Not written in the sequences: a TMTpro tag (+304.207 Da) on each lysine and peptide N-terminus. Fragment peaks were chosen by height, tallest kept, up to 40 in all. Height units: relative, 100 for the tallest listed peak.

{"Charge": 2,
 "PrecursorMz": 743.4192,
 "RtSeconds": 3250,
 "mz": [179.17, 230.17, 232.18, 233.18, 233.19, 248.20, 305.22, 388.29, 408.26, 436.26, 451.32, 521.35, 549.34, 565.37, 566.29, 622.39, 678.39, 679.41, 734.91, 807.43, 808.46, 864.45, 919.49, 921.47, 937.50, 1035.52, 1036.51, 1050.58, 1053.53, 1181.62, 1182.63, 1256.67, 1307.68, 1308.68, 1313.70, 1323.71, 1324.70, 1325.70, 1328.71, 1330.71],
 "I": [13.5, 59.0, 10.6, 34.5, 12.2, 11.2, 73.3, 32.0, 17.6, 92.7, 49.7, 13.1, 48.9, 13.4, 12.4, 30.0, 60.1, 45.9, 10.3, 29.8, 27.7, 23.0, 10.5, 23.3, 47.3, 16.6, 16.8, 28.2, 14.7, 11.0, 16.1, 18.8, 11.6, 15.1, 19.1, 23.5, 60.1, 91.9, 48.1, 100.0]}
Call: MIEEGGNK
Confidence: 99%
Modified residues: only the fixed ones | Molecular formula: C51[13C]14H110N12[15N]4O20S | Calculated mass: 1484.8154 Da | Intensity explained: 51% | Backbone bonds with an ion: 7 of 7 | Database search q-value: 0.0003 | Measured neutral mass: 1484.824 Da | Stretches of unproven order: none
Matched peaks:
436.26,b_1
305.22,intact tag
678.39,b_3
451.32,y_1
549.34,b_2
937.50,y_6
679.41,y_4
622.39,y_3
807.43,b_4
1050.58,y_7
808.46,y_5
921.47,b_6
864.45,b_5
408.26,a_1
1035.52,b_7
565.37,y_2
521.35,a_2
919.49,y_6-H2O
734.91,parent-NH3++

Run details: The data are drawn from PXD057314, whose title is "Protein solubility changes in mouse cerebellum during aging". Source species: Mus musculus. Sample conditions: run type: fraction series; material: cerebellum; fraction: 64. Digestion protease: trypsin. Fragmentation was carried out by HCD, with Orbitrap Exploris 480 as the instrument.